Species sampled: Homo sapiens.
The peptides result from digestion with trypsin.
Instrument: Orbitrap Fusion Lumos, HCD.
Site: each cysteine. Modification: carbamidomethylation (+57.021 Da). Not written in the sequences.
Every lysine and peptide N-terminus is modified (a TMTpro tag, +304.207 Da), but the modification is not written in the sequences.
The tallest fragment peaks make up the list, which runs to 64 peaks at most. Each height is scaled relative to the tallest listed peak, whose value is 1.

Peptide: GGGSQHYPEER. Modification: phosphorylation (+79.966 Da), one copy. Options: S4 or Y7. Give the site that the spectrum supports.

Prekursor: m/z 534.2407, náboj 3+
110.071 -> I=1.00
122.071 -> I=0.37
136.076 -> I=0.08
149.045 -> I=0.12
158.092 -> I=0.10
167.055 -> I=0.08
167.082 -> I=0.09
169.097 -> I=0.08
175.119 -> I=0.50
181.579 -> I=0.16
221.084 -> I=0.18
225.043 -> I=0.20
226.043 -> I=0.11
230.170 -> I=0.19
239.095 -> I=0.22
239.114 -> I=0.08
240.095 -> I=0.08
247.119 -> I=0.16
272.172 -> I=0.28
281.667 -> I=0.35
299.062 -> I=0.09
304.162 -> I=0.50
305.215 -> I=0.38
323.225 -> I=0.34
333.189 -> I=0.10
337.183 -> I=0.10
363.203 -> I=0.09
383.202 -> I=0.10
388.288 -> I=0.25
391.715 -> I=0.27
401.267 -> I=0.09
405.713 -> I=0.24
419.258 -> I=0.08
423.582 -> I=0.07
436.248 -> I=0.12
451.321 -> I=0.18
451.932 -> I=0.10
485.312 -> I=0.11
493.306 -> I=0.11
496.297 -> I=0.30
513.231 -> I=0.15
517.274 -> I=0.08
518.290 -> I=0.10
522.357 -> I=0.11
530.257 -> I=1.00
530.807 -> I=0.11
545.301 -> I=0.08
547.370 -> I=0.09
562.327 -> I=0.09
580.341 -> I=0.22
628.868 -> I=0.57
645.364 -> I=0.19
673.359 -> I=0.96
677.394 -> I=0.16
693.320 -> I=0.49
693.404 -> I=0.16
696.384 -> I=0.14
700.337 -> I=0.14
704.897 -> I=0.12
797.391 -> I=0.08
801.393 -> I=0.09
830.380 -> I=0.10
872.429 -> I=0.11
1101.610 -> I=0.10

The peptide is GGGS[+79.9663]QHYPEER, with the modification on S4. Fits S4, not Y7: y5 at 693.320 and y6 at 830.380.

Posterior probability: 0.99
Peak assignments:
110.071 → Imm-H
136.076 → Imm-Y
158.092 → y1-NH3
175.119 → y1
304.162 → y2
305.215 → intact tag
405.713 → b6-H3PO4(2+)
419.258 → b2
513.231 → y4-NH3
530.257 → y4
545.301 → b4-H3PO4
673.359 → b5-H3PO4
693.320 → y5
830.380 → y6